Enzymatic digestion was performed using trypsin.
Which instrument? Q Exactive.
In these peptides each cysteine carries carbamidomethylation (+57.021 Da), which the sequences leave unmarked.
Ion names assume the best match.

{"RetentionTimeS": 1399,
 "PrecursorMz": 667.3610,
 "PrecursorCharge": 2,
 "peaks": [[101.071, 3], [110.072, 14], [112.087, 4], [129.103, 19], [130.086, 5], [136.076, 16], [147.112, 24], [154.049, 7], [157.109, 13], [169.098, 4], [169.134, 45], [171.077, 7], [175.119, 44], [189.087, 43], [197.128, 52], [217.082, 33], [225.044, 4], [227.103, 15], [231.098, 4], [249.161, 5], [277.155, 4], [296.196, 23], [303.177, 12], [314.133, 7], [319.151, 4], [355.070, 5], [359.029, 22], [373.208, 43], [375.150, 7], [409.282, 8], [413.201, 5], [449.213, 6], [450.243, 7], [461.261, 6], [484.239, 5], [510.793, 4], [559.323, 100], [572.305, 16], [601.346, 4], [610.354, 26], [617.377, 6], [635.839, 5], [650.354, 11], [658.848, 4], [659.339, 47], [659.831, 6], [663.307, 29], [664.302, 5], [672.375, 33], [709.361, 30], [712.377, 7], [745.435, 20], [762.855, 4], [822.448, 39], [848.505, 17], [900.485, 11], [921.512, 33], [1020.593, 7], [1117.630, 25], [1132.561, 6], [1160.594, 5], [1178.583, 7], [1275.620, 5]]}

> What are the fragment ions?
147.11 = y1+, 373.21 = y3+, 572.31 = y5+, 709.36 = y6+, 822.45 = y7+, 921.51 = y8+, 461.26 = y8++, 1020.59 = y9+, 510.79 = y9++, 1117.63 = y10+, 559.32 = y10++, 217.08 = b2+, 314.13 = b3+, 413.20 = b4+, 129.10 = y1-H2O+, 130.09 = y1-NH3+, 484.24 = y4-NH3+, 189.09 = a2+, 658.85 = p-NH3++, 169.13 = internal-PV-CO, 197.13 = internal-PV, 227.10 = internal-EP, 296.20 = internal-PVV, 409.28 = internal-PVVL, 450.24 = internal-LHAQ, 617.38 = internal-PVVLHA, 101.07 = Q immonium, 110.07 = H immonium

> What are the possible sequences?
SEPVVLHAQPEK (0.99)

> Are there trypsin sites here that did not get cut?
Count: 0.

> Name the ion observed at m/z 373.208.
m/z 373.208 = y3+; the last 3 residues (PEK), charge 1+.

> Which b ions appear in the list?
b2, b3 and b4.